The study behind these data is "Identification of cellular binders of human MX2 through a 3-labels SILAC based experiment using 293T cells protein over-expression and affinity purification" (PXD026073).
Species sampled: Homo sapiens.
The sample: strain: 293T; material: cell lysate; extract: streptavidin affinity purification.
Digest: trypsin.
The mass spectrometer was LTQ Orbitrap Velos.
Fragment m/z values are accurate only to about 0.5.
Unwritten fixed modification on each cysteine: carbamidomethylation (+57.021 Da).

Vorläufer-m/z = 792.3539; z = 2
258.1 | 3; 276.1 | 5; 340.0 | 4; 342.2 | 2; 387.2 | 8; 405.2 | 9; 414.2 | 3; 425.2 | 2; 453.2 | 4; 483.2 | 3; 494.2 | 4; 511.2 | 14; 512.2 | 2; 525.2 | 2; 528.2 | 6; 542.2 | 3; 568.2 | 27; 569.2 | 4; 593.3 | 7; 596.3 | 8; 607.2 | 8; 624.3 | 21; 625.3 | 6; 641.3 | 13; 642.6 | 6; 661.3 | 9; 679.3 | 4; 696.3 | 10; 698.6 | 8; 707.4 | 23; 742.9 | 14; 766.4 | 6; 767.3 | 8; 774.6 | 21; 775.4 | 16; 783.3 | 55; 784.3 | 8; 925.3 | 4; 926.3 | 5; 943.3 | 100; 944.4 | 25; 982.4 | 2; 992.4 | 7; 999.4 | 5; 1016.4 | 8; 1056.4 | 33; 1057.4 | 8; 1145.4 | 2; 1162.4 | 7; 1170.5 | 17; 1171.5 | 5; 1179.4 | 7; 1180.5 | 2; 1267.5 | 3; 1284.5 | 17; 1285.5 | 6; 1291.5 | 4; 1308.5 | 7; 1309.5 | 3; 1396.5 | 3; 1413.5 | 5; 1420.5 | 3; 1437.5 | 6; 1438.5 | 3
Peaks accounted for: 276.1 y2; 405.2 y3; 568.2 y4; 696.3 y5; 943.3 y7; 1056.4 y8; 1170.5 y9; 1284.5 y10; 1413.5 y11; 707.4 y11^2; 742.9 y12^2; 414.2 b4; 528.2 b5; 641.3 b6; 1016.4 b9; 1179.4 b10; 1308.5 b11; 1437.5 b12; 258.1 y2-18; 387.2 y3-18; 679.3 y5-17; 766.4 y6-17; 925.3 y7-18; 926.3 y7-17; 1267.5 y10-17; 1396.5 y11-17; 511.2 b5-17; 624.3 b6-17; 999.4 b9-17; 1162.4 b10-17; 1291.5 b11-17; 1420.5 b12-17; 512.2 b5-17 iso1; 569.2 y4 iso1; 625.3 b6-17 iso1; 944.4 y7 iso1; 1057.4 y8 iso1; 1171.5 y9 iso1; 1180.5 b10 iso1; 1285.5 y10 iso1; 1309.5 b11 iso1; 1438.5 b12 iso1
Proposed sequence: VAENNLCSQYEEK 0.99
Modifications: only the fixed ones
Molecular formula: C65H102N18O26S
Calculated monoisotopic mass: 1582.6933 Da
Precursor mass error: -0.1 ppm
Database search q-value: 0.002
From protein: Interferon-induced GTP-binding protein Mx1 (MX1, P20591)
Protein's organism: Homo sapiens